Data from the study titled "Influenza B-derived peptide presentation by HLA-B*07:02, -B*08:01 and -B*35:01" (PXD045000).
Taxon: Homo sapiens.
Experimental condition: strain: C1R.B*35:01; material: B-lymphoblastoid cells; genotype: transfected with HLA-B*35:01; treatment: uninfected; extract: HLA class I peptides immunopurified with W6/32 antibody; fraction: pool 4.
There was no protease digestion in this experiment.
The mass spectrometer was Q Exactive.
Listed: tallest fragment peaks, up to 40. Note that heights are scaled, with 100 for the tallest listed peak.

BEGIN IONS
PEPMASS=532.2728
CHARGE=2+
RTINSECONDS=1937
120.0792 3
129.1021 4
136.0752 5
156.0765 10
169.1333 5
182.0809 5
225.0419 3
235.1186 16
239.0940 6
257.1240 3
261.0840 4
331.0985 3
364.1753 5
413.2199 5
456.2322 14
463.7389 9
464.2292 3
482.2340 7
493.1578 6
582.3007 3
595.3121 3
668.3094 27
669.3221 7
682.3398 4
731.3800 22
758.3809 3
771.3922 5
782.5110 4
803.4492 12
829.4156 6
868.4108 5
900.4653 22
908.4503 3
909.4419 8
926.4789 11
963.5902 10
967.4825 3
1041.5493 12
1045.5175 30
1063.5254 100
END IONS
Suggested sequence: HPFSLPQTH
Reliability: very high, 99%
PTMs: none
Molecular formula: C49H70N14O13
Calculated mass: 1062.5247 Da
Intensity explained: 47%
Bonds covered: 7 of 8
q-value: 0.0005
Organism: Homo sapiens
Ion assignments:
ion	m/z
imm(F)	120.0792
y1	156.0765
b2	235.1186
y2	257.1240
b3-H2O	364.1753
y8 2+	463.7389
y4-H2O	464.2292
y4	482.2340
b5	582.3007
y5	595.3121
y6	682.3398
y7	829.4156
b8	908.4503
y8-NH3	909.4419
y8	926.4789
parent	1063.5254